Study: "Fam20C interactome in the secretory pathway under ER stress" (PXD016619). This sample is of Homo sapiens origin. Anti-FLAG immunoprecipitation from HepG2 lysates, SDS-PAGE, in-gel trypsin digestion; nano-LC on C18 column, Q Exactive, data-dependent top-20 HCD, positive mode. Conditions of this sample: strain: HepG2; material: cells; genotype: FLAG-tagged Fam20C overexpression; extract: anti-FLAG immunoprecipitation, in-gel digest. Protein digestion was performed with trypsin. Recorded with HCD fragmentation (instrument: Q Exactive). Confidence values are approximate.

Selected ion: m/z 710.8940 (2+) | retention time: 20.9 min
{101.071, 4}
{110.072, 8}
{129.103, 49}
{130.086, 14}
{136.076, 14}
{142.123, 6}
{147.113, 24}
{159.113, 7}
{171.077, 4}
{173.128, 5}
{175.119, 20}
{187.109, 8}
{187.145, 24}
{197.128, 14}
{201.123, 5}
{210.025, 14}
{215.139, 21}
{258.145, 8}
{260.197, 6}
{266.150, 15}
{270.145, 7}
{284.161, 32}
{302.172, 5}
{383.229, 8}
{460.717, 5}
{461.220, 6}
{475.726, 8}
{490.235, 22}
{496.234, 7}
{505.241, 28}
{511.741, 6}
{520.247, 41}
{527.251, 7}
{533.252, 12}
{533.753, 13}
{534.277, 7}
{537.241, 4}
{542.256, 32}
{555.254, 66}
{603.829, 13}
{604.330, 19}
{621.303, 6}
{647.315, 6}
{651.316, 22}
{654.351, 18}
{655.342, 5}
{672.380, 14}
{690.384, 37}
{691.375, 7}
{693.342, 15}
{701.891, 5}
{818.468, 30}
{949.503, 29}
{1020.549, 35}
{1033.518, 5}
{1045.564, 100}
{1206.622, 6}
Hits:
- ITSVAMKSGGTQLK - 99%
Chemical formula: C60H109N17O20S | Theoretical neutral mass: 1419.7755 Da | Precursor error: -1.5 ppm | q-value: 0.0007 | Protein: Extracellular serine/threonine protein kinase FAM20C (FAM20C, Q8IXL6) | Protein positions: 258-271 | Order not shown by the fragments: S8-T11
Explained peaks:
mz,ion
101.07,imm(Q)
129.10,y1-H2O
130.09,y1-NH3
147.11,y1
187.15,a2
197.13,b2-H2O
215.14,b2
258.15,internal SVA
260.20,y2
284.16,b3-H2O
302.17,b3
383.23,b4-H2O
603.83,y12++
604.33,y12++ M+1
654.35,y13++
690.38,y7
701.89,precursor-H2O++
818.47,y8
949.50,y9
1020.55,y10
1033.52,b11